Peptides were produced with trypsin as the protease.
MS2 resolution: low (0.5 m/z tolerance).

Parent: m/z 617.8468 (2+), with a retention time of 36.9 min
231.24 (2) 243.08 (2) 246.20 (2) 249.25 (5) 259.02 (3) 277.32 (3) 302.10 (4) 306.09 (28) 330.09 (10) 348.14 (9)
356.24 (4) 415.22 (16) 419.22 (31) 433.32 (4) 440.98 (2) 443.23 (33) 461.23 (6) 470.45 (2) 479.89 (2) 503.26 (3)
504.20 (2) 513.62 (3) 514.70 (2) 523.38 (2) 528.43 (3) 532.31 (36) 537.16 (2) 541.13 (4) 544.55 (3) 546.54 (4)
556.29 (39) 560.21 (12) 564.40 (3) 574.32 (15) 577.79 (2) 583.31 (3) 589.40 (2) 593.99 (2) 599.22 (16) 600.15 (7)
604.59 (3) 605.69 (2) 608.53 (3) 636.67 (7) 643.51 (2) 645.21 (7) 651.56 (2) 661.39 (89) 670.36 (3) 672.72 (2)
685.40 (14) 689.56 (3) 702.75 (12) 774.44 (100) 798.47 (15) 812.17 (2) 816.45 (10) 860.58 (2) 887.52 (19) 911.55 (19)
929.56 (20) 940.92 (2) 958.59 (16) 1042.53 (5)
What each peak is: y6 at 774.44, y5 at 661.39, b5-H2O at 556.29, y4 at 532.31, b4-H2O at 443.23, y3 at 419.22, y2 at 306.09, b8 at 929.56, y7 at 887.52, b8-H2O at 911.55, y8 at 958.59, b5 at 574.32, b7-H2O at 798.47, b6-H2O at 685.40, b3-H2O at 330.09, b7 at 816.45, b3 at 348.14, b4 at 461.23, a2 at 249.25, b9-H2O at 1042.53, a4 at 433.32, b2-H2O at 259.02, y8^2 at 479.89
Putative peptide: EFALLELLMR
Conf.: 99%
Could also be: none
Theoretical neutral mass: 1233.6791 Da | Mass error: -0.1 ppm | Intensity explained: 77% | Cleavages seen: 7 of 9 | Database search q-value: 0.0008 | Observed mass: 1233.679 Da | Residues the ladder does not order: E1-F2, M9-R10